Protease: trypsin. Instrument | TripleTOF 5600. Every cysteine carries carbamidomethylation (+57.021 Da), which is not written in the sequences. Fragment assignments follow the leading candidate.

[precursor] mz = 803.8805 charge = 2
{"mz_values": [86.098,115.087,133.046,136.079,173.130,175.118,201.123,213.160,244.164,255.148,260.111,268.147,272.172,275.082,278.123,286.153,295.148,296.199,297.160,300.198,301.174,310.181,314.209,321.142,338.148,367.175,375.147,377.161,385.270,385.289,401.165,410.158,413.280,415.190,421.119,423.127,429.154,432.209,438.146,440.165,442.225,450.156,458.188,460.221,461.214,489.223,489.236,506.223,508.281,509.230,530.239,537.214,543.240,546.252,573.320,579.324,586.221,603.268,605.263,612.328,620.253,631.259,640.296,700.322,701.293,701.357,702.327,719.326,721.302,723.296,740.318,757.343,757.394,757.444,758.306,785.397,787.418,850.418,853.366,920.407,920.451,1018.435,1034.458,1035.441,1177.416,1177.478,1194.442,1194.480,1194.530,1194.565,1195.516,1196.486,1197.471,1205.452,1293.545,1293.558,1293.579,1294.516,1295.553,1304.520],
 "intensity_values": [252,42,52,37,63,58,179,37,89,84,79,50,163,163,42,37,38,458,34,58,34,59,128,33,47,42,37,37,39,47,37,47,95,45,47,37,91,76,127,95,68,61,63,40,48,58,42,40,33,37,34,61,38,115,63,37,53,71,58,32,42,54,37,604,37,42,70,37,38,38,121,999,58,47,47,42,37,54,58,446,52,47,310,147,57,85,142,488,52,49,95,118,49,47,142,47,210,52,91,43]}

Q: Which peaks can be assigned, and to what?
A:
| m/z | ion |
|---|---|
| 757.343 | y8 |
| 700.322 | y7 |
| 1194.480 | y11 |
| 296.199 | b3-H2O |
| 920.407 | y9 |
| 1034.458 | y10 |
| 86.098 | imm. L/I |
| 201.123 | b2 |
| 272.172 | y2 |
| 275.082 | int(CN) |
| 1293.545 | y12 |
| 314.209 | b3 |
| 438.146 | int(CNY) |
| 740.318 | y8-NH3 |
| 546.252 | y5 |
| 413.280 | b4 |
| 429.154 | int(PGGGC) |
| 255.148 | y2-NH3 |
| 432.209 | y3 |
| 603.268 | y6 |
| 173.130 | a2 |
| 537.214 | int(VCNY) |
| 175.118 | y1 |
| 489.223 | y4 |
| 850.418 | b7 |
| 460.221 | int(SIVC) |
| 213.160 | int(IV) |

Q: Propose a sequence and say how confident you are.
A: {"LSIVCNYGPGGGCPR": "firm, 99%"}